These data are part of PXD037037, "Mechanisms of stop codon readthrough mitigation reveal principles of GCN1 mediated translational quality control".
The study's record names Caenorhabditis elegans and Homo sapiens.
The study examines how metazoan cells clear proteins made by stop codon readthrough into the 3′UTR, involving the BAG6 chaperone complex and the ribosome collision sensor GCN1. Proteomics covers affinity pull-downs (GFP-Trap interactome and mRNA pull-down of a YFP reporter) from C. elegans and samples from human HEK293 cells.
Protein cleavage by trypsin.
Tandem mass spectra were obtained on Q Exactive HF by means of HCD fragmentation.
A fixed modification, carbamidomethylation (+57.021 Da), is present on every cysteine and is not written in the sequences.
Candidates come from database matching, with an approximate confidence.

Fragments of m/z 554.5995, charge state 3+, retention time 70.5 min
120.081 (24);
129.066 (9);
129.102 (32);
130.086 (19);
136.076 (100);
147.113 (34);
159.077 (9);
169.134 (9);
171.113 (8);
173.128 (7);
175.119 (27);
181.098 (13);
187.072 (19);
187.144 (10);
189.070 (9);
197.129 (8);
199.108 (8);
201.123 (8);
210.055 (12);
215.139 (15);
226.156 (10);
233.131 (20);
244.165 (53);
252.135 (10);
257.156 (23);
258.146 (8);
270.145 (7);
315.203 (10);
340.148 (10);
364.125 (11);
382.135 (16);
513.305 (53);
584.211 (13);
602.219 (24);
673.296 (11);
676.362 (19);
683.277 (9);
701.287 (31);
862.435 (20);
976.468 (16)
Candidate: EDHYGVVGEYPTAPK (0.99)
Mods: none
Chemical formula: C75H108N18O25
Precursor mass error: +2.0 ppm
Intensity explained: 74%
Bond coverage: 9 of 14
Protein's organism: Caenorhabditis elegans
Annotated peaks:
imm. Y 136.076
y5 513.305
y2 244.165
y1 147.113
y1-H2O 129.102
b6 701.287
b5 602.219
y5²⁺ 257.156
y8 862.435
int GE 187.072
y6 676.362
y1-NH3 130.086
b3 382.135
int PT-H2O 181.098
b5-H2O 584.211
b3-H2O 364.125
a6 673.296
int PTA-H2O 252.135
y2-H2O 226.156
y3 315.203
int GE-CO 159.077
b6-H2O 683.277
int PT 199.108
int PT-CO 171.113
int PTA 270.145